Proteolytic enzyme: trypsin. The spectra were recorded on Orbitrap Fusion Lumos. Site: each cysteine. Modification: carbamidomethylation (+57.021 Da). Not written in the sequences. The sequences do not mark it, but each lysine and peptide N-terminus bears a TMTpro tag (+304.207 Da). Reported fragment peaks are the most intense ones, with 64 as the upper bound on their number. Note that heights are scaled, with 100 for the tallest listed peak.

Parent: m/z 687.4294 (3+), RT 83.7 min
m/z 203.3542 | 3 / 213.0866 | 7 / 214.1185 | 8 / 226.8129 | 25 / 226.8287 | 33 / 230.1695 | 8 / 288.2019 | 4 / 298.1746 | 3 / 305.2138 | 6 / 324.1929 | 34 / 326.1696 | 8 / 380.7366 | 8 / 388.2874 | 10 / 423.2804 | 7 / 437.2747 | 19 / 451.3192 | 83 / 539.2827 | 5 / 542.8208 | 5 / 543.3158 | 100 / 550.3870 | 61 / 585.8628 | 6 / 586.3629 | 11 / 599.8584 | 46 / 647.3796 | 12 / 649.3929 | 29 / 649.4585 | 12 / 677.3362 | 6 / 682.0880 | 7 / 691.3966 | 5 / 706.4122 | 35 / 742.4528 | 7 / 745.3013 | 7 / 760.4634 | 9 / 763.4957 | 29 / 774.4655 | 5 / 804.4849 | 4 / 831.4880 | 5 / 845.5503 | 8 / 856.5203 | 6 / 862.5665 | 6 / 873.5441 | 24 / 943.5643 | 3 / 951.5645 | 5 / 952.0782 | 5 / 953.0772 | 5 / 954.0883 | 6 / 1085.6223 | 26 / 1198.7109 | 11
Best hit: RADLIPN(deam)LVNVVK (prob. 98%)
PTMs: deamidation on N7
Calculated mass: 2059.2651 Da
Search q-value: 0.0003
Organism: Bdellovibrio bacteriovorus
Annotated peaks:
m/z 203.3542 | 3 [n/a] / 213.0866 | 7 [PN(deam) internal] / 214.1185 | 8 [VN internal] / 226.8129 | 25 [n/a] / 226.8287 | 33 [n/a] / 230.1695 | 8 [n/a] / 288.2019 | 4 [n/a] / 298.1746 | 3 [n/a] / 305.2138 | 6 [whole tag] / 324.1929 | 34 [b3^2+] / 326.1696 | 8 [IPN(deam) internal] / 380.7366 | 8 [b4^2+] / 388.2874 | 10 [n/a] / 423.2804 | 7 [n/a] / 437.2747 | 19 [b5^2+] / 451.3192 | 83 [y1] / 539.2827 | 5 [PN(deam)LVN internal] / 542.8208 | 5 [n/a] / 543.3158 | 100 [b7^2+] / 550.3870 | 61 [y2] / 585.8628 | 6 [n/a] / 586.3629 | 11 [n/a] / 599.8584 | 46 [b8^2+] / 647.3796 | 12 [b3] / 649.3929 | 29 [b9^2+] / 649.4585 | 12 [y3] / 677.3362 | 6 [n/a] / 682.0880 | 7 [n/a] / 691.3966 | 5 [n/a] / 706.4122 | 35 [b10^2+] / 742.4528 | 7 [b4-18] / 745.3013 | 7 [n/a] / 760.4634 | 9 [b4] / 763.4957 | 29 [y4] / 774.4655 | 5 [n/a] / 804.4849 | 4 [n/a] / 831.4880 | 5 [n/a] / 845.5503 | 8 [a5] / 856.5203 | 6 [b5-17] / 862.5665 | 6 [y5] / 873.5441 | 24 [b5] / 943.5643 | 3 [n/a] / 951.5645 | 5 [n/a] / 952.0782 | 5 [n/a] / 953.0772 | 5 [n/a] / 954.0883 | 6 [n/a] / 1085.6223 | 26 [b7] / 1198.7109 | 11 [b8]